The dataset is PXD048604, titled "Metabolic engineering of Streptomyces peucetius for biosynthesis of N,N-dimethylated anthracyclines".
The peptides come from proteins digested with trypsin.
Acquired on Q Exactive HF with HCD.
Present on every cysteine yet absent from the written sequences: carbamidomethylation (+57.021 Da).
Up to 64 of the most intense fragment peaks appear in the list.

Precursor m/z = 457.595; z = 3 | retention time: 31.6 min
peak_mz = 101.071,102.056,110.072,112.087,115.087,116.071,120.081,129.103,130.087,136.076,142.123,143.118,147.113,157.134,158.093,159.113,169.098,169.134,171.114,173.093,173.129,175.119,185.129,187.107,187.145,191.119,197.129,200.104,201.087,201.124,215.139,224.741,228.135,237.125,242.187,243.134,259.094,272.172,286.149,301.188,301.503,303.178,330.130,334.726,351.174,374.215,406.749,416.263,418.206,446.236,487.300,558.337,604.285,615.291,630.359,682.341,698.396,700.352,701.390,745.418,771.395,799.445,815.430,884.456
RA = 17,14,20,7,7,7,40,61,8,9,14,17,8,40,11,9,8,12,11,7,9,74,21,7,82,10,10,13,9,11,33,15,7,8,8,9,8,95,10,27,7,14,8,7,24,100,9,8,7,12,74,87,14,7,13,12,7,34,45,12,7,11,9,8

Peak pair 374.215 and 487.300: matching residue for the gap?
A residue mass of 113.084, that of leucine or isoleucine (L/I), matches the observed gap of 113.085.

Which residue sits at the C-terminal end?
Arginine [R].

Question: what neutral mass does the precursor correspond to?
1369.763 Da, where the mass equals 3 times (m/z − 1.00728).

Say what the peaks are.
175.119  y1+ +R
303.178  y2+ +Q
374.215  y3+ +A
487.300  y4+ +I
558.337  y5+ +A
242.187  b2+ +LK
700.352  b6+
158.093  y1-NH3+
286.149  y2-NH3+
682.341  b6-H2O+
330.130  int. AEE
101.071  imm(Q)
102.056  imm(E)
112.087  imm(R-NH3)

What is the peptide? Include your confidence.
LKAEEEIAIAQR (0.99)

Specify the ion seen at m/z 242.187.
Ion: b2+. m/z: 242.187. Corresponds to the first 2 residues (LK), charge 1+.